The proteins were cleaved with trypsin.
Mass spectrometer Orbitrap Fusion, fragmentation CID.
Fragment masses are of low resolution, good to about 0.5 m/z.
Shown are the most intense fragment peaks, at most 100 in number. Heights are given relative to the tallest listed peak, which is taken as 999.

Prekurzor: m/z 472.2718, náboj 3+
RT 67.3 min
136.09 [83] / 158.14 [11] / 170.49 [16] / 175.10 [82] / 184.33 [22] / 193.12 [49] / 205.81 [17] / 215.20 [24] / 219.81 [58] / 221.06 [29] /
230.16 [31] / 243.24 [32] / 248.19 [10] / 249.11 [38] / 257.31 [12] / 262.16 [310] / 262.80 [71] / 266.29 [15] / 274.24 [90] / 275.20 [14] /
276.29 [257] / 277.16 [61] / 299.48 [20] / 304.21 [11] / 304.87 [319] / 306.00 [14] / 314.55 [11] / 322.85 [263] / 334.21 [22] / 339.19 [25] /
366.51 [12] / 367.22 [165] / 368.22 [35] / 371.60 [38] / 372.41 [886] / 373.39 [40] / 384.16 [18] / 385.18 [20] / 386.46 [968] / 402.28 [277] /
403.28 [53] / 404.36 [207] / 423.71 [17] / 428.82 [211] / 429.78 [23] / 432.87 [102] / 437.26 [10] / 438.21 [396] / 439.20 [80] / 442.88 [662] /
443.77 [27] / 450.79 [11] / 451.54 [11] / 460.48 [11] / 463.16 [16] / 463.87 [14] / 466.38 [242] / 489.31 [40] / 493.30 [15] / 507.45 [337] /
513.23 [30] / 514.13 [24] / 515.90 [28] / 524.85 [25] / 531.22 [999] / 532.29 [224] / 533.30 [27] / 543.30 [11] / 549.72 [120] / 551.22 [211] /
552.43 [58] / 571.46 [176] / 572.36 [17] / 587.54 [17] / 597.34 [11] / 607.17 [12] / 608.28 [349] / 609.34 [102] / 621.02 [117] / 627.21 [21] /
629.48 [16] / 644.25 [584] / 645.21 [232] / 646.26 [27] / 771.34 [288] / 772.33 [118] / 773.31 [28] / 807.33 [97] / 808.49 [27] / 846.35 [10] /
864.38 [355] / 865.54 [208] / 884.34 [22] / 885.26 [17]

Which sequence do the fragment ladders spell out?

A precursor at m/z 472.2718 with charge 3+ means a neutral mass of 1413.794 Da.

Take water plus a proton (19.018) as the start and read the y series from the C-terminus:
y1 175.10: +156.08 = R
y2 274.24: +99.14 = V
y3 402.28: +128.04 = Q
y4 531.22: +128.94 = E
y5 644.25: +113.03 = L/I
y6 807.33: +163.08 = Y
y7 864.38: +57.05 = G
Remaining mass between the last y ion and MH+: 550.42 = residues left unassigned

b ladder, read from the N-terminal end, beginning with a proton (1.007):
b1 367.22: +366.21 = H with the terminal +229.16
b2 438.21: +70.99 = A
b3 551.22: +113.01 = L/I
b4 608.28: +57.06 = G
b5 771.34: +163.06 = Y
b6 884.34: +113.00 = L/I

Answer: the peptide is [+229.1629]-HALGYLEQVR, with calculated mass 1413.793 Da. The masses do not tell L from I, so that choice is not read from the ladders.

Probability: 99%
Annotated peaks:
| m/z | ion |
|---|---|
| 175.10 | y1 |
| 274.24 | y2 |
| 402.28 | y3 |
| 531.22 | y4 |
| 644.25 | y5 |
| 322.85 | y5 2+ |
| 807.33 | y6 |
| 404.36 | y6 2+ |
| 864.38 | y7 |
| 432.87 | y7 2+ |
| 489.31 | y8 2+ |
| 524.85 | y9 2+ |
| 367.22 | b1 |
| 438.21 | b2 |
| 551.22 | b3 |
| 276.29 | b3 2+ |
| 608.28 | b4 |
| 304.87 | b4 2+ |
| 771.34 | b5 |
| 386.46 | b5 2+ |
| 884.34 | b6 |
| 442.88 | b6 2+ |
| 507.45 | b7 2+ |
| 571.46 | b8 2+ |
| 621.02 | b9 2+ |
| 513.23 | y4-H2O |
| 339.19 | a1 |
| 466.38 | prec-H2O 3+ |
| 136.09 | Imm-Y |
| 368.22 | b1 isotope |
| 403.28 | y3 isotope |
| 439.20 | b2 isotope |
| 532.29 | y4 isotope |
| 609.34 | b4 isotope |
| 645.21 | y5 isotope |
| 772.33 | b5 isotope |
| 808.49 | y6 isotope |
| 865.54 | y7 isotope |